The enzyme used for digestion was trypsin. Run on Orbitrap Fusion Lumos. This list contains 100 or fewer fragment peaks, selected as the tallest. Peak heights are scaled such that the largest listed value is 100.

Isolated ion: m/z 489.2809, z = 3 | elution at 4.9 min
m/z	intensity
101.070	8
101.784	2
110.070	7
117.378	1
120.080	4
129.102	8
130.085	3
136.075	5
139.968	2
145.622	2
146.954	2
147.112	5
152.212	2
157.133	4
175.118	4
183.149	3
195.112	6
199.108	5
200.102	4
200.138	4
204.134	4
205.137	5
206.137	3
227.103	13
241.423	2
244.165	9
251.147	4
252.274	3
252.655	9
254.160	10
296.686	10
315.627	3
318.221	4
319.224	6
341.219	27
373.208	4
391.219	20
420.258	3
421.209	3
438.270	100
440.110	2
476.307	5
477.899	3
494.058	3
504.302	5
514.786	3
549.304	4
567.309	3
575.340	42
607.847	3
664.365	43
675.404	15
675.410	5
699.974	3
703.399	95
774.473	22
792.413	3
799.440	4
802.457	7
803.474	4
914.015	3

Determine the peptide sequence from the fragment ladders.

The neutral mass of the precursor (m/z 489.2809, 3+) is 1464.821 Da.

Take water plus a proton (19.018) as the start and read the y series from the C-terminus:
y1 147.112: +128.094 = K
y2 244.165: +97.053 = P
y3 341.219: +97.054 = P
y4 438.270: +97.051 = P
y5 567.309: +129.039 = E
y6 664.365: +97.056 = P
Subtract the last y ion from the whole peptide (MH+): 801.46 = a stretch of undetermined residues

b ladder (N-terminus first), start = proton (1.007):
b2 254.160: +253.153 = a gap consistent with P + R
b3 391.219: +137.059 = H
b4 504.302: +113.083 = L/I
b5 575.340: +71.038 = A
b6 703.399: +128.059 = Q

Given the precursor mass, the b ion at 703.399 and the y ion at 664.365 break bonds that are 99.07 apart: V

Putting the steps together: [gap 253.153]HLAQVPEPPPK. This is not a full sequence. I and L are not distinguished.

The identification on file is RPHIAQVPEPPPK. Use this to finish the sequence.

253.153: RP, 253.154 by calculation
Peptide mass: 1464.820 Da (calculated).

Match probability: 99%
Annotated peaks:
438.270 y4
703.399 b6
664.365 y6
575.340 b5
341.219 y3
391.219 b3
675.404 a6
227.103 int. PE
254.160 b2
252.655 b4^2
244.165 y2
129.102 y1-H2O
101.070 immonium Q
110.070 immonium H
195.112 int. PP
199.108 int. PE-CO
147.112 y1
476.307 a4
504.302 b4
373.208 b3-H2O
549.304 y5-H2O
200.102 int. AQ
421.209 int. PEPP
130.085 y1-NH3
514.786 b9^2
567.309 y5
420.258 y4-H2O